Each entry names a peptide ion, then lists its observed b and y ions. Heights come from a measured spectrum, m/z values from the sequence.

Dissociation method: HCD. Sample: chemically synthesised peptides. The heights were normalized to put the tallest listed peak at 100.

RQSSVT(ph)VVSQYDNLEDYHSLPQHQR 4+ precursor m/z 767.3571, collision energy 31
175.119: 11 y1
285.167: 4 b2
303.178: 9 y2
333.178: 5 y5++
372.199: 2 b3
419.695: 4 b7++
440.236: 10 y3
459.231: 10 b4
469.229: 7 b8++
501.765: 5 y8++
508.251: 3 y12+++
558.299: 24 b5
568.295: 3 y4
583.297: 19 y9++
640.810: 11 y10++
665.348: 100 y5
705.331: 24 y11++
739.313: 8 b6
761.873: 16 y12++
778.432: 20 y6
818.895: 39 y13++
838.382: 36 b7
865.464: 41 y7
876.408: 67 y14++
937.450: 28 b8
957.940: 95 y15++
1002.523: 18 y8
1021.969: 16 y16++
1065.485: 60 y17++
1115.020: 6 y18++
1165.586: 18 y9
1280.613: 10 y10

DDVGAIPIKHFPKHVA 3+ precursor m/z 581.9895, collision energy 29
189.123: 2 y2
231.061: 32 b2
276.169: 2 y5++
326.182: 11 y3
330.130: 9 b3
387.151: 6 b4
418.232: 1 y7++
454.277: 1 y4
458.188: 9 b5
482.280: 4 y8++
551.330: 13 y5
571.272: 2 b6
587.348: 69 y10++
597.319: 2 b11++
643.890: 16 y11++
679.409: 11 y12++
698.398: 4 y6
707.919: 100 y13++
757.454: 18 y14++
835.457: 5 y7
963.552: 2 y8
1173.689: 6 y10

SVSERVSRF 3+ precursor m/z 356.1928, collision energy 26
187.108: 3 b2
332.698: 2 y5++
397.219: 1 y6++
440.735: 100 y7++
490.270: 10 y8++

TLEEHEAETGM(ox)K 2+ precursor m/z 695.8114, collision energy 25
147.113: 11 y1
215.139: 38 b2
294.148: 5 y2
344.182: 21 b3
351.170: 10 y3
452.217: 33 y4
459.703: 22 y8++
473.224: 14 b4
524.224: 27 y9++
549.241: 4 b10++
581.260: 9 y5
588.745: 100 y10++
610.283: 24 b5
622.759: 5 b11++
645.288: 22 y11++
652.297: 28 y6
739.326: 25 b6
781.340: 36 y7
810.363: 12 b7
918.399: 51 y8
939.405: 35 b8
1040.453: 8 b9
1047.441: 28 y9
1097.475: 8 b10
1176.484: 39 y10
1244.510: 14 b11

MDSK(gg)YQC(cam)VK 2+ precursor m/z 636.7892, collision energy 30
147.113: 29 y1
246.181: 11 y2
247.075: 31 b2
334.107: 8 b3
406.212: 44 y3
470.239: 9 y6++
513.755: 59 y7++
534.270: 35 y4
571.269: 20 y8++
576.245: 9 b4
697.334: 100 y5
739.308: 9 b5
867.367: 6 b6
939.472: 19 y6
1026.504: 43 y7
1126.466: 6 b8
1141.531: 29 y8

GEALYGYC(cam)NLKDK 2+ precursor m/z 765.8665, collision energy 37
147.113: 5 y1
187.071: 78 b2
258.108: 100 b3
262.140: 16 y2
371.193: 8 b4
390.235: 17 y3
499.242: 7 y8++
503.319: 8 y4
580.774: 8 y9++
617.362: 9 y5
777.392: 15 y6
940.456: 11 y7
997.477: 50 y8
1160.541: 33 y9
1273.625: 5 y10
1344.662: 2 y11

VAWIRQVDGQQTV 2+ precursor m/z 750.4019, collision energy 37
118.086: 22 y1
171.113: 29 b2
219.134: 49 y2
347.193: 7 y3
357.192: 34 b3
377.722: 2 b6++
470.276: 6 b4
484.769: 3 b8++
513.280: 2 b9++
626.377: 33 b5
641.339: 4 b11++
754.436: 28 b6
853.504: 28 b7
968.531: 100 b8
1025.553: 37 b9
1030.528: 13 y9
1143.612: 9 y10
1153.611: 58 b10
1281.670: 13 b11
1329.691: 5 y11

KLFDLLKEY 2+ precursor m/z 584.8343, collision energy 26
182.081: 53 y1
242.186: 48 b2
311.124: 37 y2
389.255: 22 b3
439.219: 36 y3
494.297: 63 b8++
504.282: 41 b4
665.387: 37 y5
730.450: 72 b6
780.414: 42 y6
858.545: 57 b7
927.482: 100 y7
1040.566: 54 y8

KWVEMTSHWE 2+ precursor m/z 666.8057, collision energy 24
148.060: 32 y1
315.182: 22 b2
334.140: 58 y2
414.250: 25 b3
471.199: 15 y3
500.239: 54 b8++
543.293: 16 b4
558.231: 11 y4
593.279: 100 b9++
602.758: 15 y9++
659.278: 28 y5
674.333: 14 b5
775.381: 9 b6
790.319: 30 y6
862.413: 16 b7
919.361: 54 y7
999.472: 69 b8
1018.430: 74 y8
1204.509: 83 y9

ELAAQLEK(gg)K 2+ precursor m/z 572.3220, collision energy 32
147.113: 16 y1
243.134: 71 b2
314.171: 34 b3
380.222: 8 y5++
385.208: 9 b4
389.251: 71 y2
415.740: 13 y6++
451.259: 12 y7++
507.801: 5 y8++
513.267: 10 b5
518.293: 55 y3
626.351: 2 b6
631.377: 100 y4
755.393: 8 b7
759.436: 49 y5
830.473: 71 y6
901.510: 88 y7
1014.594: 2 y8

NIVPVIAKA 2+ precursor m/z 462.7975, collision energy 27
218.150: 5 y2
228.134: 78 b2
289.187: 8 y3
299.700: 19 y6++
327.203: 28 b3
349.234: 5 y7++
402.271: 9 y4
501.340: 3 y5
598.392: 100 y6
697.461: 70 y7
707.445: 1 b7